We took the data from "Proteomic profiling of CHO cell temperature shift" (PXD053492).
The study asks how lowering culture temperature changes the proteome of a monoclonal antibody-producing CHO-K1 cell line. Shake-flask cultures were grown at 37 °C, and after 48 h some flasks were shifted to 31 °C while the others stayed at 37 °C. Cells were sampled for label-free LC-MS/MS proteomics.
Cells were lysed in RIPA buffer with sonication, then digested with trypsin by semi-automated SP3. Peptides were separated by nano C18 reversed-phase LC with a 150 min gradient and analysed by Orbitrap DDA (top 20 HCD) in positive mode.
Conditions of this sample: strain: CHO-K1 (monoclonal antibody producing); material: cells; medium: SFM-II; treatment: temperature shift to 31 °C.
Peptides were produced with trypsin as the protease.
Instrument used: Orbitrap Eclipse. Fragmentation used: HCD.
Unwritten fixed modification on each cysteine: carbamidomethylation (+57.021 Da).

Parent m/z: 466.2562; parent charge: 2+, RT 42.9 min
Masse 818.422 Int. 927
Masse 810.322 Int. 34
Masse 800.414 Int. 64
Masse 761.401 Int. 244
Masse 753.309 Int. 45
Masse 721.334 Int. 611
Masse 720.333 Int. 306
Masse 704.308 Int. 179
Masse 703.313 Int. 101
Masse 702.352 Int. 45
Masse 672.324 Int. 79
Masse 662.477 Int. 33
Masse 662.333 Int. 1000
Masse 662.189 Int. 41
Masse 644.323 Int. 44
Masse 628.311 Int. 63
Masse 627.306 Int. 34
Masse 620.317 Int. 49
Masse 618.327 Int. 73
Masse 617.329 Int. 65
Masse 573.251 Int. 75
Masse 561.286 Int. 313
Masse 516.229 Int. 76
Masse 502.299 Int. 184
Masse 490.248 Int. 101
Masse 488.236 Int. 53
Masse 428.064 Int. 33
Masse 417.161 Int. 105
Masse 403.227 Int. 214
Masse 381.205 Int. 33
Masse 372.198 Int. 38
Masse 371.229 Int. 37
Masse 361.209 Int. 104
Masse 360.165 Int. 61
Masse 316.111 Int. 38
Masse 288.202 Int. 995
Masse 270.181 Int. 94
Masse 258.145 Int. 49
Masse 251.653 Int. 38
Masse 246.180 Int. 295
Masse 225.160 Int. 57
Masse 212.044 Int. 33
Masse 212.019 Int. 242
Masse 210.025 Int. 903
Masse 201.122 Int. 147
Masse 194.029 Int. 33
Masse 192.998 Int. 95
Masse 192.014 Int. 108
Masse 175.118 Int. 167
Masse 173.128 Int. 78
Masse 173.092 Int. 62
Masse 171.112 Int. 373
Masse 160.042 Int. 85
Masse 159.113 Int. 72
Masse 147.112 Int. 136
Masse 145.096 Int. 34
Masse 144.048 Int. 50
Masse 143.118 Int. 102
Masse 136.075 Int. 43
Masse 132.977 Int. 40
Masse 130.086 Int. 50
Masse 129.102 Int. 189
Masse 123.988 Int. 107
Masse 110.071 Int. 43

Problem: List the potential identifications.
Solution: {"LGVTAEDVK": "secure, 99%"}

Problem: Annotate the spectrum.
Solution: 129.102 (y(1)-H2O) | 130.086 (y(1)-NH3) | 143.118 (a(2)) | 147.112 (y(1)) | 171.112 (b(2)) | 246.180 (y(2)) | 258.145 (int. GVT) | 270.181 (b(3)) | 316.111 (int. AED) | 361.209 (y(3)) | 371.229 (b(4)) | 372.198 (y(7)-H2O 2+) | 381.205 (y(7) 2+) | 417.161 (int. TAED) | 490.248 (y(4)) | 561.286 (y(5)) | 644.323 (y(6)-H2O) | 662.333 (y(6)) | 761.401 (y(7)) | 800.414 (y(8)-H2O) | 818.422 (y(8))

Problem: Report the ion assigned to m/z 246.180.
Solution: It is y(2) at m/z 246.180: the last 2 residues (VK), charge 1+.

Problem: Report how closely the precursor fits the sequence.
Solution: Error in ppm: -4.7 (calculated m/z 466.2584).

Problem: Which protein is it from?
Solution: Malate dehydrogenase (Mdh1, G3HDQ2), residues 171 to 179.